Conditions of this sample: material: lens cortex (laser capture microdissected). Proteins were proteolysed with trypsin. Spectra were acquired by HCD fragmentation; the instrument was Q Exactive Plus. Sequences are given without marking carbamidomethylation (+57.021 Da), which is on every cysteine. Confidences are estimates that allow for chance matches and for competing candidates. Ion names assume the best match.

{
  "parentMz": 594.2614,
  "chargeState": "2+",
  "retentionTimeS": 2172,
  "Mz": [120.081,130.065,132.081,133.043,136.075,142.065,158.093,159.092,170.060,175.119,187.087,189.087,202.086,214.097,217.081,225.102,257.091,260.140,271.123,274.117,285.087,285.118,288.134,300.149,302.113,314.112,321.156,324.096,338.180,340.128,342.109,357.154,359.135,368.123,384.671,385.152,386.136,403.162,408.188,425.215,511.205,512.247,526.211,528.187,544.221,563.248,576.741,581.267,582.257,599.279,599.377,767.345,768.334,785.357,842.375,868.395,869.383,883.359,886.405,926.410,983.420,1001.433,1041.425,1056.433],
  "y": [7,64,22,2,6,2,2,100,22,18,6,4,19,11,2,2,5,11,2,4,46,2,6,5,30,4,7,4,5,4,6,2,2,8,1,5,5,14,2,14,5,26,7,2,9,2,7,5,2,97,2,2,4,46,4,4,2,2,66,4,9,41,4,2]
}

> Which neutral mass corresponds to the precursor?
1186.508 Da, where the mass equals 2 times (m/z − 1.00728).

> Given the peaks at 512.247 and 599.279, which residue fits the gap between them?
Gap of 87.032 observed, consistent with residue mass 87.032 for serine (S).

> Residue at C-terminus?
R = arginine.

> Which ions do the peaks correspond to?
immonium Y 136.075
y1-17 158.093
immonium W 159.092
y1 175.119
int DT-28 189.087
int DT 217.081
int TW-28 260.140
a2 274.117
int TW 288.134
b2 302.113
y2-17 321.156
y2 338.180
y6-17^2 384.671
b3-18 385.152
b3 403.162
y3-17 408.188
y3 425.215
y4 512.247
y5-18 581.267
y5-17 582.257
y5 599.279
y6-18 767.345
y6-17 768.334
y6 785.357
y7-18 868.395
y7-17 869.383
y7 886.405
y8-18 983.420
y8 1001.433

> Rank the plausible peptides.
{"WDTWSSSYR": "99%"}

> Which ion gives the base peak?
m/z 159.092, ion immonium W, the immonium ion of tryptophan.